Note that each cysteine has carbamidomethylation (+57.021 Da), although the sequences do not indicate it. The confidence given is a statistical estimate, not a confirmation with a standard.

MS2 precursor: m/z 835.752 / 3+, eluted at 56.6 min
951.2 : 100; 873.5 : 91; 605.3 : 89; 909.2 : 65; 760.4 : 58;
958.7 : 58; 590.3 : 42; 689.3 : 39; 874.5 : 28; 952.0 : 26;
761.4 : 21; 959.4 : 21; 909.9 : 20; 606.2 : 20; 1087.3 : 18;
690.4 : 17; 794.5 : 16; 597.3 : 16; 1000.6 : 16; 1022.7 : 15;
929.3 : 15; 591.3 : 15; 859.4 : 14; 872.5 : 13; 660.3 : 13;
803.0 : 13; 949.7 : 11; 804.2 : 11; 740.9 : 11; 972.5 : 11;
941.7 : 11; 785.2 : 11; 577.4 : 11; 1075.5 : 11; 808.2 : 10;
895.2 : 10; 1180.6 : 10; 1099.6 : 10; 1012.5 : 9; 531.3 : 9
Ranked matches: {"RGDYIPGLQVDGM[+15.9949]DVLAVQEGTR": 0.99}
Mods: oxidation on M13
Elemental formula: C106H173N31O37S
Cleavages seen: 11 of 22
Protein's organism: Trypanosoma cruzi
Residues whose order the peaks leave open: R1-I5, P6-L8, D11-D14, G21-R23
Labelled peaks: 951.2 y18++, 873.5 y8, 605.3 b5, 909.2 b17++, 760.4 y7, 958.7 b18++, 590.3 y5, 689.3 y6, 874.5 y8 13C, 761.4 y7 13C, 606.2 b5 13C, 1087.3 b20++, 690.4 y6 13C, 1000.6 b9, 1022.7 b19++, 591.3 y5 13C, 872.5 b8, 972.5 y9, 577.4 a5, 1099.6 b10

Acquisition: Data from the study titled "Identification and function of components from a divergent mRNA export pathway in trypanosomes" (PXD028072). organism=Trypanosoma cruzi Dm28c. The sample: strain: Dm28c; genotype: wild type. The sample was digested using trypsin. The instrument used was LTQ Orbitrap XL ETD. Fragment m/z values are accurate only to about 0.5.